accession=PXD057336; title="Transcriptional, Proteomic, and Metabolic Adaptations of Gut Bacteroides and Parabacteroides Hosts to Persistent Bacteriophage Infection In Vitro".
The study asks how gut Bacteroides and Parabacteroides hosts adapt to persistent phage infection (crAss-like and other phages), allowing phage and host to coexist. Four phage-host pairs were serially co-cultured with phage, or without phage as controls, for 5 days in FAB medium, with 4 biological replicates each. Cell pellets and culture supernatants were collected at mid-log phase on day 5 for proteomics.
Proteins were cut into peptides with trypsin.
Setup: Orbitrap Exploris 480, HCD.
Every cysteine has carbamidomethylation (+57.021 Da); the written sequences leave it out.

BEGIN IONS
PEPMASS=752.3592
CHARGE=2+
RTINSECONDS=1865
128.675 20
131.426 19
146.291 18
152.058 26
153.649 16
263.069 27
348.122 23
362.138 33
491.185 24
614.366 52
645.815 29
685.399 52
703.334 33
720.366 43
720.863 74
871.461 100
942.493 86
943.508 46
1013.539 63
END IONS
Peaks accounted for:
- 263.07: int(DM[Oxidation])
- 348.12: int(M[Oxidation]EA)
- 362.14: b3
- 491.19: b4
- 614.37: y6
- 685.40: y7
- 871.46: y9
- 942.49: y10
- 1013.54: y11
Candidate peptides:
1. VDM[Oxidation]EAAGEAPANKGK (probable, 90%)
PTMs: oxidation on M3 | Elemental formula: C61H102N18O24S | Monoisotopic mass: 1502.7035 Da | Bond coverage: 6 of 14 | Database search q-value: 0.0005 | Protein match: Small ribosomal subunit protein uS2 (rpsB, A0AB37MFR7) | Taxon: Bacteroides intestinalis | Residues whose order the peaks leave open: V1-M3, G7-E8, P10-K15